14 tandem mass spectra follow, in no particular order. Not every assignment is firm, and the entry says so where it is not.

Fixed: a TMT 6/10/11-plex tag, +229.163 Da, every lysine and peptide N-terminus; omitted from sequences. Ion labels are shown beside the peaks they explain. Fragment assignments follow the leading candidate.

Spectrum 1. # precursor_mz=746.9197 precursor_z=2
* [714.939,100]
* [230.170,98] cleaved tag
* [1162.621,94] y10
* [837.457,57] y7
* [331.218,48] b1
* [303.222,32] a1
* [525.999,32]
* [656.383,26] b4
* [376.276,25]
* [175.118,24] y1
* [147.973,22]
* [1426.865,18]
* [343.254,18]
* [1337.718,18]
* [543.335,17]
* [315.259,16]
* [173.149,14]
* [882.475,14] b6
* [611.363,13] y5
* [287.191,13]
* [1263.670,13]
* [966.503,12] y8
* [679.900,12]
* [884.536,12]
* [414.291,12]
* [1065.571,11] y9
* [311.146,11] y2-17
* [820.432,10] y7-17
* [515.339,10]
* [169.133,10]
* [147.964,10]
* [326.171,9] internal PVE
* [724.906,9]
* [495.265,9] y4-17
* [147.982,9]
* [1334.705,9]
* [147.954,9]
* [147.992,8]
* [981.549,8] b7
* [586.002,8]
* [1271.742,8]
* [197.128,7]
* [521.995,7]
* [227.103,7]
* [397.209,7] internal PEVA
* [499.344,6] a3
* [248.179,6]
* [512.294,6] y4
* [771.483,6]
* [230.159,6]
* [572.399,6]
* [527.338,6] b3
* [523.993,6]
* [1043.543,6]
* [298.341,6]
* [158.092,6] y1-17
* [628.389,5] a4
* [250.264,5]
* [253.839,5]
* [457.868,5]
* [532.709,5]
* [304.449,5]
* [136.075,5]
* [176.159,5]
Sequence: TPVEPEVAIH(ox)R
Estimated confidence: 0.75
Close rivals: none found
Measured neutral mass: 1491.825 Da

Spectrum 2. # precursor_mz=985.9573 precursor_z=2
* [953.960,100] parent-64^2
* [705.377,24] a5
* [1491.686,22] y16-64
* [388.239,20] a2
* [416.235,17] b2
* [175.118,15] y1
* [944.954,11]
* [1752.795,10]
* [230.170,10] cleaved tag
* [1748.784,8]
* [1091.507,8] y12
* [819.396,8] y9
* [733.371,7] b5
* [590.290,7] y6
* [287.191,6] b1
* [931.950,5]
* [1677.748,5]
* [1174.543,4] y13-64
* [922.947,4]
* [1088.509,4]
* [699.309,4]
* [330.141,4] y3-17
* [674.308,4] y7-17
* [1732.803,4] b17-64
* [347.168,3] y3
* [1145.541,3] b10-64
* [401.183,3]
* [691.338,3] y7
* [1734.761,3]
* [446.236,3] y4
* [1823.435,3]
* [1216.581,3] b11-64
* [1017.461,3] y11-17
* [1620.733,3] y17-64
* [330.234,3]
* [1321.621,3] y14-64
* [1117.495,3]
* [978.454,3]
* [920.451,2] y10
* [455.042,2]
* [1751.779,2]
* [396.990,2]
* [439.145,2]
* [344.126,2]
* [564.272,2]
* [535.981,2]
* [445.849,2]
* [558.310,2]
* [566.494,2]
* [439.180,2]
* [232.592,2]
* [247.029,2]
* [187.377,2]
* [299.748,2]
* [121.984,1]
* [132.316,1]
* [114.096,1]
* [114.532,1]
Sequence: GEP(ox)GFM(ox)GNTGATGSVGDR
Estimated confidence: 0.70
Close rivals: none found
Measured neutral mass: 1969.900 Da

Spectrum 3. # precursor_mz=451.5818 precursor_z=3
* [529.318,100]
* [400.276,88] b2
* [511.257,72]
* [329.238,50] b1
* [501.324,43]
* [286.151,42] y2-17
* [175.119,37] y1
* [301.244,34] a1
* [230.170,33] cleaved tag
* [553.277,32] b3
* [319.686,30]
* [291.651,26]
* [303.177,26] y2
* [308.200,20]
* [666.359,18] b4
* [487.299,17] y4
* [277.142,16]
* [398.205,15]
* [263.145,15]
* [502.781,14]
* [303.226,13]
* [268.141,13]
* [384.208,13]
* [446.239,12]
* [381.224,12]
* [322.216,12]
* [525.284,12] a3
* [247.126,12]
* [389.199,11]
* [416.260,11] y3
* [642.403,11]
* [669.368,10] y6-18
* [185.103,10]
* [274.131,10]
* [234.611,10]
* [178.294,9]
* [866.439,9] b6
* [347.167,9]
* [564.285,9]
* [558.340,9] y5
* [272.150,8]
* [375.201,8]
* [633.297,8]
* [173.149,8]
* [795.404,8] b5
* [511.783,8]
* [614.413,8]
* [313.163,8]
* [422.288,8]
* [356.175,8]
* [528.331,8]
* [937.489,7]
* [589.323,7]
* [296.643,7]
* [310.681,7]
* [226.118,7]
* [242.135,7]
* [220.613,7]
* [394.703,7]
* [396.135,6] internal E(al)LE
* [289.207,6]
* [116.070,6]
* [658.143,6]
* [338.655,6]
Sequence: VAELEAALQR with an aluminium ion in place of three protons (+23.958 Da); the site is not settled
Estimated confidence: 0.90
Close rivals: none found
Measured neutral mass: 1351.724 Da

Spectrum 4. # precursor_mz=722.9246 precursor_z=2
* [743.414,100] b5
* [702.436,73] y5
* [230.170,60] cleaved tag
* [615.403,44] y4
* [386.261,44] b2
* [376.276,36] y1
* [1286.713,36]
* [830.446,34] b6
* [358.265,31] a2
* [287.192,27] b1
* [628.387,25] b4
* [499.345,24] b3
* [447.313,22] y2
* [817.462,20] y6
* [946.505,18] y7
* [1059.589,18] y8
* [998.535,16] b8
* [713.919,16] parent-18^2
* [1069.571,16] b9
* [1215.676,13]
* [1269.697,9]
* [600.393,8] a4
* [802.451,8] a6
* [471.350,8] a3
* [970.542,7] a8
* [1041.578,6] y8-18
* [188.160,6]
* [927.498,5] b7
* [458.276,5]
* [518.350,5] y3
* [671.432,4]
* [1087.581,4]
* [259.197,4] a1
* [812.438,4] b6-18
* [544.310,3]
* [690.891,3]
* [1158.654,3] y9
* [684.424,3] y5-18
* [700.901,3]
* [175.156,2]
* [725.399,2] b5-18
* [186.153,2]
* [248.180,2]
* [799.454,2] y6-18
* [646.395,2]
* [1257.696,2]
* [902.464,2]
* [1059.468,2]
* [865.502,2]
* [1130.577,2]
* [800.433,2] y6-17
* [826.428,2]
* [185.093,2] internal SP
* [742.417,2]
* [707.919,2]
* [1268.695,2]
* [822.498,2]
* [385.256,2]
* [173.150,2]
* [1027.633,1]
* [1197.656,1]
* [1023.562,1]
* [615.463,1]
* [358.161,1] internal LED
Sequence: GVLEDSPAAK
Estimated confidence: 0.99
Close rivals: none found
Calculated mass: 1443.8339 Da
Precursor error: +0.5 ppm
Measured neutral mass: 1443.835 Da
Order taken from the database: none

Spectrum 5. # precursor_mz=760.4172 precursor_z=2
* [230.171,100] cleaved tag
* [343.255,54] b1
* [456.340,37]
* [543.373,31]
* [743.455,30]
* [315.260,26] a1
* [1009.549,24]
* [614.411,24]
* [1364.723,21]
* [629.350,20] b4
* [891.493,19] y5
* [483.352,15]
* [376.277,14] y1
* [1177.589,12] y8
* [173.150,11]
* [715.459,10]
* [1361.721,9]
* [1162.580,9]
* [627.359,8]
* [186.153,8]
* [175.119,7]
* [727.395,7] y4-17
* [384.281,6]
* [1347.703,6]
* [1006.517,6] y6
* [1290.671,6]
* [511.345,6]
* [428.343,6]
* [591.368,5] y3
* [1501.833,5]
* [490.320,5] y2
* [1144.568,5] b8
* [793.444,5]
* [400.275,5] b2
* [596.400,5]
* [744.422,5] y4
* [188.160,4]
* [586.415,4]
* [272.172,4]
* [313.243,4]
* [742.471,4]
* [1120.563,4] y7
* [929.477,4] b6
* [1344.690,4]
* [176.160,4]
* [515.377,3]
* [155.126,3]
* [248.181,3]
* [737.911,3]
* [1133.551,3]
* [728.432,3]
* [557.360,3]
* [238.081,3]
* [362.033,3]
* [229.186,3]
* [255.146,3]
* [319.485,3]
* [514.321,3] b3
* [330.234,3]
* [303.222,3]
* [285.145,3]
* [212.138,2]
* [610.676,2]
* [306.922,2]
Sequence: LGNDFH(ox)TNK
Estimated confidence: 0.75
Close rivals: none found
Measured neutral mass: 1518.820 Da

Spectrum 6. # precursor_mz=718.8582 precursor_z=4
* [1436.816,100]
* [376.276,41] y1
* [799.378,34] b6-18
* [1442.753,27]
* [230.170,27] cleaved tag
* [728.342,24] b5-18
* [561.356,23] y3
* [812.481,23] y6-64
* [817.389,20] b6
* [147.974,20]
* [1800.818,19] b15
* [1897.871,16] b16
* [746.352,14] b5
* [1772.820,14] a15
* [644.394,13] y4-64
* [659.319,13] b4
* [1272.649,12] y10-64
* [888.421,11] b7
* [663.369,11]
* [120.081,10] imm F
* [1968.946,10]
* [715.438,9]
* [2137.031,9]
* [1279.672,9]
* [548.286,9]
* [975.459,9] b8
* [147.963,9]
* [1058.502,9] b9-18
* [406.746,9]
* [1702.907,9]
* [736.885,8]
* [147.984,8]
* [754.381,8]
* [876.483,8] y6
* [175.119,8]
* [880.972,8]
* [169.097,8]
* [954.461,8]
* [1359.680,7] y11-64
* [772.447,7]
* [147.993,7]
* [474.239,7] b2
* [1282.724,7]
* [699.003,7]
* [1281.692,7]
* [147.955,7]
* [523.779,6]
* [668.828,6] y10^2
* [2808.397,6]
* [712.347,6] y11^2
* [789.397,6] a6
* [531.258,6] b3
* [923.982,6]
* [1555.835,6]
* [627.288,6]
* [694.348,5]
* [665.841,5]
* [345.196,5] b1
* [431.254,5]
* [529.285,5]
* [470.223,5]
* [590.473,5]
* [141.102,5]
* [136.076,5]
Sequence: DEGQSAASTFIISPEPVPAM(ox)GQK, carrying a calcium ion in place of two protons (+37.947 Da) at an undetermined site
Estimated confidence: 0.75
Close rivals: DEGQSAASTFIISPEPVP(ox)AMGQK with a calcium ion in place of two protons (+37.947 Da); the site is not settled, 0.10
Localization is not certain.
Measured neutral mass: 2871.404 Da

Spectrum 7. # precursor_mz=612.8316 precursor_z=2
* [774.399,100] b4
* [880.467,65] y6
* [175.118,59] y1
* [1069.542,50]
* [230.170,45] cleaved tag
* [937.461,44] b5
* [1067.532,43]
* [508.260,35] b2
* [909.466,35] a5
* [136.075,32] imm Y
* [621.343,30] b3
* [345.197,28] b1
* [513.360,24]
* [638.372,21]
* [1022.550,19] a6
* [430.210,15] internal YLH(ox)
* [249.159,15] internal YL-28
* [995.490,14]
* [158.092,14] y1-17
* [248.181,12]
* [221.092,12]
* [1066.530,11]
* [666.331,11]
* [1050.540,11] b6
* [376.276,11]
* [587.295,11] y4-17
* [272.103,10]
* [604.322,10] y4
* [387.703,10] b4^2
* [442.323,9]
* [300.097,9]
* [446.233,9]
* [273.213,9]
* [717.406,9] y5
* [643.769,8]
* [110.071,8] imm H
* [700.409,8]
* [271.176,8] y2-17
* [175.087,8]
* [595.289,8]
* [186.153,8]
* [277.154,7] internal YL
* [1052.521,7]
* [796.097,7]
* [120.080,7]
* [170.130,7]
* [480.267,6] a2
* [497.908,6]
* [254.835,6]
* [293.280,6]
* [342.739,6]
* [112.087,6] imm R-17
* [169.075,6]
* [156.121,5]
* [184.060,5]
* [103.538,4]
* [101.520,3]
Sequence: DYLH(ox)YIR
Estimated confidence: 0.90
Close rivals: none found
Calculated mass: 1223.6502 Da
Precursor error: -1.2 ppm
Measured neutral mass: 1223.649 Da
Order taken from the database: none

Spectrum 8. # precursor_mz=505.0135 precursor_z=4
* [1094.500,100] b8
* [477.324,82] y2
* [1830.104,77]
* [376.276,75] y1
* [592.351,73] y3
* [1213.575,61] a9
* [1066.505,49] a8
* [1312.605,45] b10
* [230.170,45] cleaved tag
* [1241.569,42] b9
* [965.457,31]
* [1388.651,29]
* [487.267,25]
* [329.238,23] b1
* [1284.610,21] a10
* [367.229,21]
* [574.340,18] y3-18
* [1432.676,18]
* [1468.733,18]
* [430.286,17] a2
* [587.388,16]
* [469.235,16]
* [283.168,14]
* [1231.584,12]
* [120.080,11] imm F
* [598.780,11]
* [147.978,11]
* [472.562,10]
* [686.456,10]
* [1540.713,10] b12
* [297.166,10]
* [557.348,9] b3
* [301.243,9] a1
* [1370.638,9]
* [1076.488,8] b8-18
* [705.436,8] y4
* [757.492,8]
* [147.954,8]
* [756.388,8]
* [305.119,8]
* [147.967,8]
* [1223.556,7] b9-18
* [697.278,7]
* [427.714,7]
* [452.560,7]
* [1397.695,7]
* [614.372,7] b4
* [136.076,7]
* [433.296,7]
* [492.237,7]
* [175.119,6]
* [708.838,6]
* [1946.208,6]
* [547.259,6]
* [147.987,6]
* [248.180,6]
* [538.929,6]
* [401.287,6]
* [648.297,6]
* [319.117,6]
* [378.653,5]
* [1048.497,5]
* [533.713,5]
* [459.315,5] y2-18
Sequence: VEVGQGQEFAIDTK with a calcium ion in place of two protons (+37.947 Da); the site is not settled
Estimated confidence: 0.90
Close rivals: none found
Measured neutral mass: 2016.025 Da

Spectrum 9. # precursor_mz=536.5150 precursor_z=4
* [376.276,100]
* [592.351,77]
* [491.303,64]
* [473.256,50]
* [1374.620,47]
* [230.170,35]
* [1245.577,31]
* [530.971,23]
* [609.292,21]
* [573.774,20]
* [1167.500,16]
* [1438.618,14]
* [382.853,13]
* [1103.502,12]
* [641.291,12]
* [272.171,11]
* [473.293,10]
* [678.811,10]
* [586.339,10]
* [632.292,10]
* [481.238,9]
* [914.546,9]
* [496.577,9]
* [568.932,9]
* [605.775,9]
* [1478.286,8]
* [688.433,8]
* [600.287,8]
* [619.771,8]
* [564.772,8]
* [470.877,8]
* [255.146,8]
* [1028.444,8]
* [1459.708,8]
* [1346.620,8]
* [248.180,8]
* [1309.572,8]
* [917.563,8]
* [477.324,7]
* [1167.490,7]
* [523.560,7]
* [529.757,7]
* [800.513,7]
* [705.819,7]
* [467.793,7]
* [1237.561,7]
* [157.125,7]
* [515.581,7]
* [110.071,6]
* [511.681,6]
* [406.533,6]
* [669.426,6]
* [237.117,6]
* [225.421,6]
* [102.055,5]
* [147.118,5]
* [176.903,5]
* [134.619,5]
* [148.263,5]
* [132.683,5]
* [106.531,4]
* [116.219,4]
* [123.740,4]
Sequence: no peptide assigned
Measured neutral mass: 2142.031 Da

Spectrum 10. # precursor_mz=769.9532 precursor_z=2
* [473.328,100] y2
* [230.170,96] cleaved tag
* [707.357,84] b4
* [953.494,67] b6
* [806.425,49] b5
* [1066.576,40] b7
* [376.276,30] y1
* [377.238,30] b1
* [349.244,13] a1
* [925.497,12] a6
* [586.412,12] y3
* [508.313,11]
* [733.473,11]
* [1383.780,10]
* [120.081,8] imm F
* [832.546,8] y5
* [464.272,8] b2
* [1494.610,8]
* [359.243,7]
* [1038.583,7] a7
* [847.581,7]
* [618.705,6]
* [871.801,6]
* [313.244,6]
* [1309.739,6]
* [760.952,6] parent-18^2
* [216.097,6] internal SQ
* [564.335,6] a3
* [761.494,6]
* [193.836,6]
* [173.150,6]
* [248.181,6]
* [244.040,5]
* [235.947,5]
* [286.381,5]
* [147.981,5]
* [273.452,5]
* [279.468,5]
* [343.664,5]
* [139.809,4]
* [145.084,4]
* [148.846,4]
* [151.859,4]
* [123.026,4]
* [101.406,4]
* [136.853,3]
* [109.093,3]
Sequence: FSQDVFLPK
Estimated confidence: 0.99
Close rivals: none found
Calculated mass: 1537.8910 Da
Precursor error: +0.5 ppm
Measured neutral mass: 1537.892 Da
Order taken from the database: Q3-D4

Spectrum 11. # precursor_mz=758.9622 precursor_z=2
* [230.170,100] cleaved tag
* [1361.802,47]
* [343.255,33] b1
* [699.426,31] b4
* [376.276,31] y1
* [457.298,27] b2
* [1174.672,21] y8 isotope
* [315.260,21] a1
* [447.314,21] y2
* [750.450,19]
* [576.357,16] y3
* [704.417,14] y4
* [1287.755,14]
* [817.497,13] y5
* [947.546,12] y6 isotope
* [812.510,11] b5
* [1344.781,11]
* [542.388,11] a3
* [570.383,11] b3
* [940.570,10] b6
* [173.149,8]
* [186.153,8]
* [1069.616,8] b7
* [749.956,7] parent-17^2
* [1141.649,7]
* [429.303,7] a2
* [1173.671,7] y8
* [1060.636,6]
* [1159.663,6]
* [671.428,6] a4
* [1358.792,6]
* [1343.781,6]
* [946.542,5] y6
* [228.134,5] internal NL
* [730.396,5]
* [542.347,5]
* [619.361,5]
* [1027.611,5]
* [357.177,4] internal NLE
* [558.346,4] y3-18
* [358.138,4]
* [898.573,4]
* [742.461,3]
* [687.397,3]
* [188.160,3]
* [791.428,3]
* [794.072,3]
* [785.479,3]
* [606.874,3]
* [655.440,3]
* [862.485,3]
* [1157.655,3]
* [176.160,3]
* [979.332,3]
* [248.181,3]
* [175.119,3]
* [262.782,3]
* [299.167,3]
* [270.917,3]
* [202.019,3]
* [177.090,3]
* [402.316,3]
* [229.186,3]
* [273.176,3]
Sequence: LNLELQEAK selected as M+1
Estimated confidence: 0.99
Close rivals: none found
Calculated mass: 1514.9074 Da
Measured neutral mass: 1515.910 Da (M+1 peak)
Order taken from the database: none

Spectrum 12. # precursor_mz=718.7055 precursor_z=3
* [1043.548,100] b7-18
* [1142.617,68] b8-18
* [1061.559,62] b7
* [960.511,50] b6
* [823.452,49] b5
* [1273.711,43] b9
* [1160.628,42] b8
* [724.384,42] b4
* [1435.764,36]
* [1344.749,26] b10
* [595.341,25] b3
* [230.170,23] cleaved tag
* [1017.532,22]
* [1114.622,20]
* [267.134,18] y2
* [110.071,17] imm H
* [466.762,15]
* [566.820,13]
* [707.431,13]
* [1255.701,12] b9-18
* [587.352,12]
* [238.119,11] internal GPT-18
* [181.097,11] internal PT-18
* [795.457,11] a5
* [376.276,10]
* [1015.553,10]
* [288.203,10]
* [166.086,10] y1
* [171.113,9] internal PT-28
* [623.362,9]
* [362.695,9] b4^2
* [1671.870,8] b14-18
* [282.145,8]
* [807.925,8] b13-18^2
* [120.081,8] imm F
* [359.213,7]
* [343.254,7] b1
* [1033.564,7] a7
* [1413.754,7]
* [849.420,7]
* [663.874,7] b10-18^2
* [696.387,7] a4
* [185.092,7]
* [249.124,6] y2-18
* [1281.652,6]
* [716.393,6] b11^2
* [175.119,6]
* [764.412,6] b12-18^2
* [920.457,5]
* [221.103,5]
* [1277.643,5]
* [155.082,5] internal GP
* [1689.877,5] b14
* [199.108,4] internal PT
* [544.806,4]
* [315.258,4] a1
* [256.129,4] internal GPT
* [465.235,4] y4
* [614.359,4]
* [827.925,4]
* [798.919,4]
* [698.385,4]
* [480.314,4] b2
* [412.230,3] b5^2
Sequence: LHDEVHTVIASNSGPTTF
Estimated confidence: 0.99
Close rivals: none found
Calculated mass: 2153.0956 Da
Precursor error: -0.4 ppm
Measured neutral mass: 2153.095 Da
Order taken from the database: N12-G14, P15-T16

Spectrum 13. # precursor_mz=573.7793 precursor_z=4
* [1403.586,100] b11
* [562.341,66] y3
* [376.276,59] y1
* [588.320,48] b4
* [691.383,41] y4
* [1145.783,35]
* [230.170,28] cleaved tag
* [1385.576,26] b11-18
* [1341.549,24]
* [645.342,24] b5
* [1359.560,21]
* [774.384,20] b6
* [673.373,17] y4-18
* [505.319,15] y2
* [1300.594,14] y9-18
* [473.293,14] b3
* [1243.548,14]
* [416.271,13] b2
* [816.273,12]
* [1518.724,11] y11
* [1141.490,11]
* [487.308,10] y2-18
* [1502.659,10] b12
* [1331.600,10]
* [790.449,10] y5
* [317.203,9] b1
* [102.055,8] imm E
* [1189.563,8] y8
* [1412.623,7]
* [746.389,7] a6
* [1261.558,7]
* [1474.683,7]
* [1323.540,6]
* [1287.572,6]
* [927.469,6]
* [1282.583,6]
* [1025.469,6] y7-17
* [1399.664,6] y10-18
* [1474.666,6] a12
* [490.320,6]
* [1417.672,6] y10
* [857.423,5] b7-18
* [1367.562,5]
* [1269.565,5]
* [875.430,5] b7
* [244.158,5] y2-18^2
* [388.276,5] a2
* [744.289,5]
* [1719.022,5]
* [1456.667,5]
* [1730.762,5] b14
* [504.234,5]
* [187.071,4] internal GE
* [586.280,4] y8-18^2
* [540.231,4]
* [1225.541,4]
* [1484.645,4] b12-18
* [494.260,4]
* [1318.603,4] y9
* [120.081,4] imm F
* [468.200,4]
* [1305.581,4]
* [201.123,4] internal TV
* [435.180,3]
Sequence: SVGDGETVEFDVVEGEK and a calcium ion in place of two protons (+37.947 Da), position not fixed by the fragments
Estimated confidence: 0.90
Close rivals: none found
Measured neutral mass: 2291.088 Da

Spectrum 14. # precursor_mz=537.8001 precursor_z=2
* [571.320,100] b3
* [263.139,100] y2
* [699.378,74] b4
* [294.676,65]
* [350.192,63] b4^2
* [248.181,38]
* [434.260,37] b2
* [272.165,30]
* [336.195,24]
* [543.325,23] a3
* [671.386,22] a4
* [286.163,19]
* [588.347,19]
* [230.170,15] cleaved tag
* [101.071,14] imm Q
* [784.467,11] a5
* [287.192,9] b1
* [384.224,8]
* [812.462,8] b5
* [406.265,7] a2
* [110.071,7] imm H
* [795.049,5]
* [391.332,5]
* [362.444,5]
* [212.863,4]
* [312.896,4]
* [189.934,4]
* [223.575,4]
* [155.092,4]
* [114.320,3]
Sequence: GFHQIPF
Estimated confidence: 0.95
Close rivals: none found
Calculated mass: 1073.5861 Da
Precursor error: -0.4 ppm
Measured neutral mass: 1073.586 Da
Order taken from the database: P6-F7

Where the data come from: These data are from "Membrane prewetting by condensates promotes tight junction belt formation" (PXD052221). This sample is of Canis lupus familiaris origin. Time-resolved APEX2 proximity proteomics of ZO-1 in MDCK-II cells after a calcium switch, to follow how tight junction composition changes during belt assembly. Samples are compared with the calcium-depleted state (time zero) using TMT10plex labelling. The peptides come from proteins digested with trypsin. The mass spectrometer was Orbitrap Fusion Lumos.